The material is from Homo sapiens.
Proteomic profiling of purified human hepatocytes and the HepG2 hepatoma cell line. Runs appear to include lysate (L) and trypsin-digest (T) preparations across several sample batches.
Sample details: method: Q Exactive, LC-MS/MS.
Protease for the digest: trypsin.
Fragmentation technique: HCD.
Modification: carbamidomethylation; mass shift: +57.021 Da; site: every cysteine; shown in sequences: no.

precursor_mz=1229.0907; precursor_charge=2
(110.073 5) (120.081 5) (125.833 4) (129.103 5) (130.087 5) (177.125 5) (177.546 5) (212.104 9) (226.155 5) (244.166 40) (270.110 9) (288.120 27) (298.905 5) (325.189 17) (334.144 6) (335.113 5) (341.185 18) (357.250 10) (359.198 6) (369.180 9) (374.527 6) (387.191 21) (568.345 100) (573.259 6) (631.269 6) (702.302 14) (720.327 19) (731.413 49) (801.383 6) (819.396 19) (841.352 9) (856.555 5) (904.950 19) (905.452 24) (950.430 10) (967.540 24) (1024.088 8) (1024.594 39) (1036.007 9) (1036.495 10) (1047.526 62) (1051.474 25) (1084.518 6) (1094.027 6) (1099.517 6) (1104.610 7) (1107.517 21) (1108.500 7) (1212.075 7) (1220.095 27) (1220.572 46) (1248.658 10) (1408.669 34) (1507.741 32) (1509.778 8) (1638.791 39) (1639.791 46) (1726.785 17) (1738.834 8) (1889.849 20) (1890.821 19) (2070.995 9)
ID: ESAVFDAVMVCSGHHVYPNLPK [confident]
Modifications: only the fixed ones | Elemental formula: C109H165N29O32S2 | Calculated mass: 2456.1617 Da | Matched intensity: 73% | Bond coverage: 14 of 21 | Observed mass: 2456.167 Da | Order not fixed by the main ion series: E1-A3, F5-D6, S12-G13, H15-V16, P18-N19, P21-K22
Annotated peaks: y5 (568.345), y6 (731.413), y14 iso1 (1639.791), precursor-NH3++ (1220.572), y2 (244.166), y14 (1638.791), y12 (1408.669), y13 (1507.741), precursor-H2O++ (1220.095), b3 (288.120), y8 (967.540), y16++ iso1 (905.452), b4 (387.191), b20++ (1107.517), b17 (1889.849), b8 (819.396), y16++ (904.950), b7 (720.327), b16 (1726.785), internal PNL (325.189), b7-H2O (702.302), y3 (357.250), y11 (1248.658), b9 (950.430), internal PN (212.104), b3-H2O (270.110), y18++ (1036.007), y18 (2070.995), b4-H2O (369.180), y9 (1104.610), b6-H2O (631.269), b8-H2O (801.383), internal FDA (334.144), y2-H2O (226.155), y1-NH3 (130.087), imm H (110.073), imm F (120.081), y1-H2O (129.103)